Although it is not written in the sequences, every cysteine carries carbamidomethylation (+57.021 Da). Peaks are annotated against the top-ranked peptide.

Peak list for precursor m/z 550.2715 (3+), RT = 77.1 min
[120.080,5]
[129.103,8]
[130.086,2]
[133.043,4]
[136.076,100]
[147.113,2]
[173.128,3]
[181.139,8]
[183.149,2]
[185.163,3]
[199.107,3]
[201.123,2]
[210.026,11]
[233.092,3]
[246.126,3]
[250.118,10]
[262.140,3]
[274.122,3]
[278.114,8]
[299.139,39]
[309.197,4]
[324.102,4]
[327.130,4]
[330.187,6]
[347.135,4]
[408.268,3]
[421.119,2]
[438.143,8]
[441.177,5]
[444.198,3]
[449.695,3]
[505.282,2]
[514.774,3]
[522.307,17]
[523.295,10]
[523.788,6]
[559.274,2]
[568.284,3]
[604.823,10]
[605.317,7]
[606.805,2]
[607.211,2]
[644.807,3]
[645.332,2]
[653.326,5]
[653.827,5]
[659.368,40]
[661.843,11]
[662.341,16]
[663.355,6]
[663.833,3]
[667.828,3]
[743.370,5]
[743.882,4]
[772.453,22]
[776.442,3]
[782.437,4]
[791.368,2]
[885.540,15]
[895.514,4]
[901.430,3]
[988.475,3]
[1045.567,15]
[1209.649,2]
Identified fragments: 133.043 (immonium C(cam)) | 136.076 (immonium Y) | 181.139 (y1) | 246.126 (internal CL-CO) | 250.118 (internal YN-CO) | 274.122 (internal CL) | 278.114 (internal YN) | 299.139 (a2) | 309.197 (y2) | 324.102 (internal YC) | 327.130 (b2) | 330.187 (y5(2+)) | 408.268 (y3) | 438.143 (internal NYC) | 441.177 (b3) | 505.282 (y4-NH3) | 514.774 (y8-NH3(2+)) | 522.307 (y4) | 523.295 (y8(2+)) | 604.823 (y9(2+)) | 653.326 (y10-NH3(2+)) | 653.827 (y10-NH3(2+) iso1) | 659.368 (y5) | 661.843 (y10(2+)) | 662.341 (y10(2+) iso1) | 743.370 (y11(2+)) | 772.453 (y6) | 885.540 (y7) | 1045.567 (y8)
Candidate peptides:
  YYNYCLIHNVQR[+6.0201] (0.99)
Modified residues: a heavy SILAC label on R12; Monoisotopic mass: 1647.7923 Da; Precursor mass error: +0.2 ppm; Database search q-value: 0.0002; From protein: Peptidyl-prolyl cis-trans isomerase-like 4 (PPIL4, Q8WUA2); Taxon: Homo sapiens; Neutral mass: 1647.793 Da

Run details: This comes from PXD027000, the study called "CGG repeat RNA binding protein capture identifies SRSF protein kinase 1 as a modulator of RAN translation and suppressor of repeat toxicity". Species of origin: Homo sapiens. Enzyme: trypsin. MS2 spectra: HCD, acquired on Orbitrap Fusion.